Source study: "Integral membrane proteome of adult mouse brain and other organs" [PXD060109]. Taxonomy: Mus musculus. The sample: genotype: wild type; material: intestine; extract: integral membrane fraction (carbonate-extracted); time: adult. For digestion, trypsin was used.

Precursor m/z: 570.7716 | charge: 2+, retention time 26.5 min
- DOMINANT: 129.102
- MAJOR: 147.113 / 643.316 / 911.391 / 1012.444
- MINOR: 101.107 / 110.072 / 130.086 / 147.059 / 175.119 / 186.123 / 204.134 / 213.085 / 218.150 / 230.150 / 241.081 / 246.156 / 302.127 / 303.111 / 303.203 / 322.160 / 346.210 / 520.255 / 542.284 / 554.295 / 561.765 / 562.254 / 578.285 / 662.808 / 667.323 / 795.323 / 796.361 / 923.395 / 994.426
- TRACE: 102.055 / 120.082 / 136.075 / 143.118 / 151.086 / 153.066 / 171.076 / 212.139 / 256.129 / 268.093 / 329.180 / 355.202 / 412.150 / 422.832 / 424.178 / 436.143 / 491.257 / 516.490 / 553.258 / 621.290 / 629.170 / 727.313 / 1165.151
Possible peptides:
* KTDEFC(+71.04)QAK 90%
Modifications: propionamide on C6
Theoretical neutral mass: 1139.5281 Da
Precursor mass error: +0.5 ppm
Explained intensity: 61%
From protein: LEM domain-containing protein 2 (Lemd2, Q6DVA0)
Residues the ladder does not order: none
Interpreted peaks:
| m/z | ion |
|---|---|
| 101.107 | a1 |
| 102.055 | immonium E |
| 120.082 | immonium F |
| 129.102 | y1-H2O |
| 130.086 | y1-NH3 |
| 147.113 | y1 |
| 212.139 | b2-H2O |
| 218.150 | y2 |
| 230.150 | b2 |
| 303.111 | int C(+71.04)Q |
| 329.180 | y3-NH3 |
| 346.210 | y3 |
| 520.255 | y4 |
| 561.765 | precursor-H2O++ |
| 562.254 | precursor-NH3++ |
| 621.290 | b5 |
| 667.323 | y5 |
| 795.323 | b6 |
| 796.361 | y6 |
| 911.391 | y7 |
| 923.395 | b7 |
| 994.426 | b8 |
| 1012.444 | y8 |